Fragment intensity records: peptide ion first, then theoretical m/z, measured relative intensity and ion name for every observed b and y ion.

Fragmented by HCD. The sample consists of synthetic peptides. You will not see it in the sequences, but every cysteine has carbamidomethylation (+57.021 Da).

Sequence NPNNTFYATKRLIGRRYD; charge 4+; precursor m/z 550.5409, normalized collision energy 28
134.0448(0.16) "y1+"
212.1030(0.21) "b2+"
326.1459(0.05) "b3+"
426.5861(0.05) "y10+++"
450.2651(0.18) "y11+++"
504.6196(0.55) "y12+++"
553.6423(0.68) "y13+++"
587.3250(0.63) "y14+++"
625.3392(1.00) "y15+++"
663.3535(0.97) "y16+++"
695.7045(0.29) "y17+++"

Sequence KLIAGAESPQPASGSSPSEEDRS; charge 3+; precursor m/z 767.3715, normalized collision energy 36
106.0499(0.13) "y1+"
242.1863(0.11) "b2+"
262.1510(0.38) "y2+"
355.2704(0.18) "b3+"
377.1779(0.21) "y3+"
385.7240(0.07) "b8++"
410.1776(0.31) "y7++"
426.3075(0.13) "b4+"
453.6936(0.07) "y8++"
483.3289(0.08) "b5+"
498.2797(0.05) "b10++"
506.2205(0.20) "y4+"
546.8060(0.07) "b11++"
554.3661(0.21) "b6+"
635.2631(0.20) "y5+"
653.2813(0.38) "y13++"
683.4086(0.34) "b7+"
722.2952(0.21) "y6+"
770.4407(0.93) "b8+"
819.3479(1.00) "y7+"
906.3799(0.36) "y8+"
993.4120(0.20) "y9+"
995.5520(0.75) "b10+"
1050.4335(0.56) "y10+"
1137.4655(0.62) "y11+"
1163.6418(0.08) "b12+"
1208.5026(0.18) "y12+"
1305.5553(0.49) "y13+"

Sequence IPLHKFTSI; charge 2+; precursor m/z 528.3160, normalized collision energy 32
110.0706(0.05) "immonium H"
132.1019(0.08) "y1+"
211.1441(0.21) "b2+"
219.1339(0.15) "y2+"
320.1816(0.02) "y3+"
324.2282(0.02) "b3+"
366.7056(0.15) "y6++"
419.2527(0.02) "b7++"
423.2476(0.10) "y7++"
461.2871(0.03) "b4+"
462.7687(0.15) "b8++"
467.2500(0.01) "y4+"
471.7740(1.00) "y8++"
589.3820(0.03) "b5+"
595.3450(0.15) "y5+"
732.4039(0.38) "y6+"
736.4504(0.02) "b6+"
837.4981(0.03) "b7+"
845.4880(0.18) "y7+"
924.5302(0.03) "b8+"
942.5407(0.20) "y8+"

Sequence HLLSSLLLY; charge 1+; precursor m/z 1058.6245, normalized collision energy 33
251.1503(1.00) "b2+"
295.1652(0.02) "y2+"
364.2343(0.41) "b3+"
451.2664(0.20) "b4+"
538.2984(0.34) "b5+"
651.3824(0.70) "b6+"
764.4665(0.65) "b7+"
877.5505(0.19) "b8+"

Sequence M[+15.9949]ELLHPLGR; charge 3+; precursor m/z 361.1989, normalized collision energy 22
175.1190(0.02) "y1+"
221.6423(1.00) "y4++"
232.1404(0.08) "y2+"
277.0853(0.04) "b2+"
290.1717(0.28) "y5++"
320.6598(0.04) "b5++"
345.2245(0.14) "y3+"
346.7137(0.35) "y6++"
390.1693(0.07) "b3+"
403.2558(0.25) "y7++"
442.2773(0.69) "y4+"
467.7771(0.14) "y8++"
503.2534(0.05) "b4+"
579.3362(0.05) "y5+"
640.3123(0.03) "b5+"

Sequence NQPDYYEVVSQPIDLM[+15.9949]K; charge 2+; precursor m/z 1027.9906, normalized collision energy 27
147.1128(0.04) "y1+"
243.1088(0.54) "b2+"
294.1482(0.13) "y2+"
407.2323(0.11) "y3+"
455.1885(0.04) "b4+"
522.2592(0.21) "y4+"
618.2518(0.14) "b5+"
732.3961(1.00) "y6+"
781.3151(0.09) "b6+"
860.4546(0.10) "y7+"
906.9399(0.71) "y15++"
910.3577(0.08) "b7+"
947.4866(0.69) "y8+"
1009.4261(0.16) "b8+"
1046.5551(0.58) "y9+"
1108.4945(0.11) "b9+"
1145.6234(0.29) "y10+"
1274.6660(0.31) "y11+"
1323.5852(0.04) "b11+"
1437.7294(0.32) "y12+"
1600.7927(0.08) "y13+"
1812.8724(0.52) "y15+"

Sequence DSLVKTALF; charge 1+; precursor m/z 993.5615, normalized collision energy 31
203.0663(0.07) "b2+"
279.1703(0.03) "y2+"
316.1503(1.00) "b3+"
415.2187(0.57) "b4+"
543.3137(0.09) "b5+"
579.3501(0.40) "y5+"
644.3614(0.50) "b6+"
678.4185(0.07) "y6+"
715.3985(0.39) "b7+"
828.4825(0.20) "b8+"
878.5346(0.03) "y8+"

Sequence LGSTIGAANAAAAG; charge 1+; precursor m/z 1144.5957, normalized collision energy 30
171.1128(0.06) "b2+"
359.1925(0.41) "b4+"
472.2766(0.17) "b5+"
529.2980(0.09) "b6+"
600.3351(0.27) "b7+"
671.3723(0.36) "b8+"
673.3264(0.11) "y9+"
785.4152(0.28) "b9+"
786.4105(0.09) "y10+"
856.4523(1.00) "b10+"
927.4894(0.44) "b11+"
998.5266(0.27) "b12+"

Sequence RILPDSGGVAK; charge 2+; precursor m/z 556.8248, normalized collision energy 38
147.1128(0.37) "y1+"
218.1499(0.43) "y2+"
270.1924(0.04) "b2+"
317.2183(0.03) "y3+"
341.6978(0.01) "b6++"
370.2085(0.02) "b7++"
374.2398(0.03) "y4+"
383.2765(0.21) "b3+"
398.7192(0.03) "b8++"
431.2613(0.02) "y5+"
518.2933(0.09) "y6+"
595.3562(0.41) "b5+"
682.3882(0.03) "b6+"
730.3730(0.06) "y8+"
739.4097(0.07) "b7+"
796.4312(1.00) "b8+"
843.4570(0.02) "y9+"
895.4996(0.26) "b9+"
966.5367(0.11) "b10+"

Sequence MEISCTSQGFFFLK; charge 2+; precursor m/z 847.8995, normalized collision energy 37
147.1128(0.16) "y1+"
260.1969(0.16) "y2+"
261.0904(1.00) "b2+"
374.1744(0.12) "b3+"
407.2653(0.17) "y3+"
461.2065(0.03) "b4+"
554.3337(0.19) "y4+"
621.2371(0.02) "b5+"
701.4021(0.06) "y5+"
758.4236(0.15) "y6+"
886.4822(0.04) "y7+"
973.5142(0.12) "y8+"
1074.5619(0.10) "y9+"
1234.5925(0.04) "y10+"
1321.6245(0.12) "y11+"
1434.7086(0.02) "y12+"

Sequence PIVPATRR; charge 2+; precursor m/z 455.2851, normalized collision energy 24
175.1190(0.21) "y1+"
211.1441(0.83) "b2+"
300.6824(0.40) "y5++"
310.2125(0.37) "b3+"
350.2166(0.35) "y6++"
406.7587(0.05) "y7++"
407.2653(0.03) "b4+"
503.3049(0.02) "y4+"
600.3576(1.00) "y5+"
699.4260(0.20) "y6+"
735.4512(0.09) "b7+"
812.5101(0.04) "y7+"